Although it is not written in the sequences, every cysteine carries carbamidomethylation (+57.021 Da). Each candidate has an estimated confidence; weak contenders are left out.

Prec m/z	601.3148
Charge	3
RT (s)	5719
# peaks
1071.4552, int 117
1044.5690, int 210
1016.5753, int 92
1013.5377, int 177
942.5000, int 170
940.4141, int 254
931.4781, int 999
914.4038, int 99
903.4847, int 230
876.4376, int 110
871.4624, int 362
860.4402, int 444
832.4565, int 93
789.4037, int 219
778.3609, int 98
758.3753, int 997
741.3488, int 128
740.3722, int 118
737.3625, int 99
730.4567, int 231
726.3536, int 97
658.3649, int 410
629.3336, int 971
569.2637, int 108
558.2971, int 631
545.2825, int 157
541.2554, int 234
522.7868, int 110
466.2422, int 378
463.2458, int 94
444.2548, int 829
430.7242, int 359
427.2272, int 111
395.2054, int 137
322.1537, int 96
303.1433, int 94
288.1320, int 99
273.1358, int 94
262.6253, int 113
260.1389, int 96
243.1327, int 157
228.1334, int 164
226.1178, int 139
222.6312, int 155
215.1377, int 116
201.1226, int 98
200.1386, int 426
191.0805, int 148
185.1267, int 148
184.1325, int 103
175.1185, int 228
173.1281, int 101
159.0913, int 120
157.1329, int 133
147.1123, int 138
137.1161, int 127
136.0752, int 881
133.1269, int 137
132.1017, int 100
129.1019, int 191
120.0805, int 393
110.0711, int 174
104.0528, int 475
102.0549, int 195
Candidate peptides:
1. YRPQIMAALEANPTAR (confidence 0.99)
Modifications: none
Chemical formula: C78H128N24O23S
Precursor error: -4.4 ppm
Explained intensity: 70%
Backbone bonds with an ion: 10 of 15
Protein match: Plexin-D1 (PLXND1, Q9Y4D7)
Protein positions: 1884-1899
Fragment ions: imm E = 102.0549 | imm M = 104.0528 | imm Y = 136.0752 | internal AL-28 = 157.1329 | y1 = 175.1185 | internal AL = 185.1267 | internal LE-28 = 215.1377 | y4^2 = 222.6312 | internal PQ = 226.1178 | internal LE = 243.1327 | b2-17 = 303.1433 | b6^2 = 395.2054 | y4-17 = 427.2272 | b7^2 = 430.7242 | y4 = 444.2548 | b8^2 = 466.2422 | b9^2 = 522.7868 | b4 = 545.2825 | y5 = 558.2971 | y6 = 629.3336 | b5 = 658.3649 | y7-18 = 740.3722 | y7-17 = 741.3488 | y7 = 758.3753 | b6 = 789.4037 | b7 = 860.4402 | y8 = 871.4624 | a8 = 903.4847 | b8 = 931.4781 | y9 = 942.5000 | y10 = 1013.5377 | b9 = 1044.5690

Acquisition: Taxonomy: Homo sapiens. Conditions of this sample: material: cultured cells; method: SILAC triplex (light, medium, heavy), Q Exactive HCD DDA; mixed cell types: embryonic stem cells, embryonic stem cell-derived MSC, bone marrow-derived MSC; extract: cytosolic protein fraction; fraction: 11. Proteolysis was carried out with trypsin. Fragmentation used: HCD.